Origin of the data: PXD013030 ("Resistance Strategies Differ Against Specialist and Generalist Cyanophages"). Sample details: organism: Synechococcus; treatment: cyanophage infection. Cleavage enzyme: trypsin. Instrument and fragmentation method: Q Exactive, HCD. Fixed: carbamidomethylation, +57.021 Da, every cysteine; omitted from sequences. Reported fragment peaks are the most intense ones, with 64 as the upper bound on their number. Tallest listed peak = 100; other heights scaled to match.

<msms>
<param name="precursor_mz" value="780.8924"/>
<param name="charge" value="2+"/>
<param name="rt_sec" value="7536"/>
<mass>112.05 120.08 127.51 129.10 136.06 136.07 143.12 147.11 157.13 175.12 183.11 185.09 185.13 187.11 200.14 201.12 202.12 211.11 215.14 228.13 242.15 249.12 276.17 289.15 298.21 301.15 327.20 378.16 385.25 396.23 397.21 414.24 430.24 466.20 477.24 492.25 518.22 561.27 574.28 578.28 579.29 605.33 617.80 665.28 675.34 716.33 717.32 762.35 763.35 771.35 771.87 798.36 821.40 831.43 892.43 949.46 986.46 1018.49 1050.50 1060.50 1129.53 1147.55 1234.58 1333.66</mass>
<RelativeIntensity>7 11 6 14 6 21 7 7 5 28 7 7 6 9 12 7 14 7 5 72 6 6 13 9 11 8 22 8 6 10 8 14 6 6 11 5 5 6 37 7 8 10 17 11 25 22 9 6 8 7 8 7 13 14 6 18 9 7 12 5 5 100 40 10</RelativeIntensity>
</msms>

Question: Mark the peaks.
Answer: [(175.12, "y1 +R"), (276.17, "y2 +T"), (605.33, "y5 +SLE"), (821.40, "y7 +TD"), (892.43, "y8 +A"), (949.46, "y9 +G"), (1050.50, "y10 +T"), (1147.55, "y11 +P"), (574.28, "y11(2+)"), (1234.58, "y12 +S"), (617.80, "y12(2+)"), (1333.66, "y13 +V"), (228.13, "b2 +LN"), (327.20, "b3 +V"), (414.24, "b4 +S"), (211.11, "b2-17"), (396.23, "b4-18"), (397.21, "b4-17"), (200.14, "a2"), (183.11, "int(SL-18)"), (185.09, "int(SP)"), (187.11, "int(VS)"), (201.12, "int(SL)"), (301.15, "int(NVS)")]

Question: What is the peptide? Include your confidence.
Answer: LNVSPTGATDSLETR, 99%

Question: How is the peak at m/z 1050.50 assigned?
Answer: The ion y10 accounts for m/z 1050.50: the last 10 residues (TGATDSLETR), charge 1+.

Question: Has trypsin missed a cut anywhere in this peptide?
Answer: No missed cleavages.

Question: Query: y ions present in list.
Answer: y1, y2, y5, y7, y8, y9, y10, y11, y12 and y13.

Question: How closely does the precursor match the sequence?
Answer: From the calculated m/z, 780.8968, an error of -5.7 ppm follows.